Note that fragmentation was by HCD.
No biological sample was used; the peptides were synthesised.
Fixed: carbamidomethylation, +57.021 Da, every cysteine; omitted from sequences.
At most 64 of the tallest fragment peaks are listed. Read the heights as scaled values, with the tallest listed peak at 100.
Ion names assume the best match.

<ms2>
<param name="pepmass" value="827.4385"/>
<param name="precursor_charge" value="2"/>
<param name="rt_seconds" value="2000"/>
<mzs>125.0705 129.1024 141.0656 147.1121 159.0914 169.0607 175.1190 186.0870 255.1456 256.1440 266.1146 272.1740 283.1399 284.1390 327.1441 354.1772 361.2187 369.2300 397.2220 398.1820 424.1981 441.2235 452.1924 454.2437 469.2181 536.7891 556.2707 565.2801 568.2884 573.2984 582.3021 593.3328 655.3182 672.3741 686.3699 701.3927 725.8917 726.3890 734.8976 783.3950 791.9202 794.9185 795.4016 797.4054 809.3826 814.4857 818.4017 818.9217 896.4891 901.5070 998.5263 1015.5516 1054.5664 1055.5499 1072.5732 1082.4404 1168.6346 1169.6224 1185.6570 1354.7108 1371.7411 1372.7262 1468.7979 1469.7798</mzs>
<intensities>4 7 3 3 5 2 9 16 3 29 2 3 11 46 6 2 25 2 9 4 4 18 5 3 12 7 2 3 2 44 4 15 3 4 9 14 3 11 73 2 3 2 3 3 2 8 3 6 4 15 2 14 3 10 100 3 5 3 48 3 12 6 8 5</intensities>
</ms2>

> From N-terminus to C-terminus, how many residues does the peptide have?
15 residues.

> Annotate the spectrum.
175.12 is y1 +R; 361.22 is y3 +SV; 573.30 is y5 +PD; 701.39 is y6 +K; 901.51 is y8 +SL; 1015.55 is y9 +N; 1072.57 is y10 +G; 536.79 is y10++; 1185.66 is y11 +I; 593.33 is y11++; 1371.74 is y12 +W; 686.37 is y12++; 1468.80 is y13 +P; 734.90 is y13++; 791.92 is y14++ +N; 186.09 is b2 +AN; 283.14 is b3 +P; 469.22 is b4 +W; 582.30 is b5 +I; 556.27 is y5-NH3; 998.53 is y9-NH3; 1054.57 is y10-H2O; 1055.55 is y10-NH3; 1168.63 is y11-NH3; 1354.71 is y12-NH3; 725.89 is y13-H2O++; 726.39 is y13-NH3++; 169.06 is b2-NH3; 266.11 is b3-NH3; 452.19 is b4-NH3; 565.28 is b5-NH3; 255.15 is a3; 441.22 is a4; 818.92 is precursor-NH3++; 256.14 is int. PW-CO; 284.14 is int. PW; 397.22 is int. PWI; 398.18 is int. NPW; 454.24 is int. PWIG; 568.29 is int. PWIGN; 655.32 is int. PWIGNS; 159.09 is imm(W)

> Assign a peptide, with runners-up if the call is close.
ANPWIGNSLKPDSVR [99%]